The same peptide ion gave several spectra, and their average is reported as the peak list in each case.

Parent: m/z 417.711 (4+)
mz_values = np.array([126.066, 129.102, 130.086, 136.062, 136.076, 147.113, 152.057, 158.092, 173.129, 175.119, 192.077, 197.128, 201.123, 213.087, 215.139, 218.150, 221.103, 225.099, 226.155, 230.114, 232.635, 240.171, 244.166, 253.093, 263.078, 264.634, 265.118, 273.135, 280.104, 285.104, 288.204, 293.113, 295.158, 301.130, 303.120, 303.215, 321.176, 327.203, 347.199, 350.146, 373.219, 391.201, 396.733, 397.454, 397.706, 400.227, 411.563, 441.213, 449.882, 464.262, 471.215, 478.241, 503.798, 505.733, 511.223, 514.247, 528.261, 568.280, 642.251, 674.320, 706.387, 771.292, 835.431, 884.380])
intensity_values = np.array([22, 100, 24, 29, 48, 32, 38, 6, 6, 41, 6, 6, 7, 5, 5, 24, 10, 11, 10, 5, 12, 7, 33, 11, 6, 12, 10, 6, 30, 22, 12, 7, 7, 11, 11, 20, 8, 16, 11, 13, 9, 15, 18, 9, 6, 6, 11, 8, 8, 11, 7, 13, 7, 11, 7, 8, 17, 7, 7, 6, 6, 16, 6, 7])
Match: KKPDHYEEIHM[Oxidation]PK (very high)
Calculated monoisotopic mass: 1666.8137 Da
Share of listed intensity explained: 48%
Protein match: Cytochrome bo(3) ubiquinol oxidase subunit 1 (cyoB, P0ABI8)
Species: Escherichia coli
Peak assignments: 129.102 [b2++], 130.086 [y1-NH3], 136.076 [Imm-Y], 147.113 [y1], 226.155 [y2-H2O], 232.635 [y4-CH4SO++], 240.171 [b2-NH3], 244.166 [y2], 264.634 [y4++], 295.158 [b5-NH3++], 321.176 [y5++], 327.203 [y3-CH4SO], 350.146 [int. PDH], 391.201 [y3], 441.213 [b7-NH3++], 464.262 [y4-CH4SO], 471.215 [y11+++], 478.241 [int. KPDH], 505.733 [b8-NH3++], 514.247 [b8++], 528.261 [y4], 642.251 [int. PDHYE], 706.387 [y6-CH4SO], 771.292 [int. PDHYEE], 835.431 [y7-CH4SO]

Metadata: The sample was prepared from Escherichia coli. Fragment ions were generated by HCD.